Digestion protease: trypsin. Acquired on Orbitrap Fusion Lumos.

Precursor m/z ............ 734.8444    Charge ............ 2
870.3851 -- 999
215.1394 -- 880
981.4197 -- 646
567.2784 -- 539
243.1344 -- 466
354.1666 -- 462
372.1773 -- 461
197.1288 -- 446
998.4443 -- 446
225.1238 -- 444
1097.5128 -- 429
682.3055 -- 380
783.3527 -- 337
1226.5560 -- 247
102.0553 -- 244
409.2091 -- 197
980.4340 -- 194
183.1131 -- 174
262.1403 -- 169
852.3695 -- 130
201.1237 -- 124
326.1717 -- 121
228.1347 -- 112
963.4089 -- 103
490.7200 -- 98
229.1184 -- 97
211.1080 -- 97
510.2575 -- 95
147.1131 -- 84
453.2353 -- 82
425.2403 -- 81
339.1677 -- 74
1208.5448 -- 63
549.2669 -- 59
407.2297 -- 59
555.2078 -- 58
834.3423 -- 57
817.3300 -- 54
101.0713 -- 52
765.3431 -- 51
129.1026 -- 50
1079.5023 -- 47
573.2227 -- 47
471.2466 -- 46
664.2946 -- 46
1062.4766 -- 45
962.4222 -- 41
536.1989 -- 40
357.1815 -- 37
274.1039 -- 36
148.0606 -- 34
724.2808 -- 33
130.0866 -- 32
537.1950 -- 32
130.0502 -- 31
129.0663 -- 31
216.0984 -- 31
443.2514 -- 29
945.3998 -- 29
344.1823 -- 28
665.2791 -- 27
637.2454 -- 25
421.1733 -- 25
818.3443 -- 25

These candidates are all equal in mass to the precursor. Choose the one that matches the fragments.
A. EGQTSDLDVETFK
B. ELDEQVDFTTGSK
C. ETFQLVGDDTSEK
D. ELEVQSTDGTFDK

D

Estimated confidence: 0.99
Fragment assignments: 101.0713: immonium Q, 102.0553: a1, 129.1026: y1-H2O, 130.0866: y1-NH3, 147.1131: y1, 201.1237: EV-CO internal, 211.1080: EV-H2O internal, 215.1394: a2, 216.0984: QS internal, 225.1238: b2-H2O, 228.1347: VQ internal, 229.1184: EV internal, 243.1344: b2, 262.1403: y2, 274.1039: TDG internal, 344.1823: a3, 354.1666: b3-H2O, 372.1773: b3, 409.2091: y3, 421.1733: DGTF internal, 443.2514: a4, 453.2353: b4-H2O, 471.2466: b4, 490.7200: y9-H2O++, 510.2575: y4, 567.2784: y5, 664.2946: y6-H2O, 665.2791: y6-NH3, 682.3055: y6, 765.3431: y7-H2O, 783.3527: y7, 852.3695: y8-H2O, 870.3851: y8, 980.4340: y9-H2O, 981.4197: y9-NH3, 998.4443: y9, 1079.5023: y10-H2O, 1097.5128: y10, 1208.5448: y11-H2O, 1226.5560: y11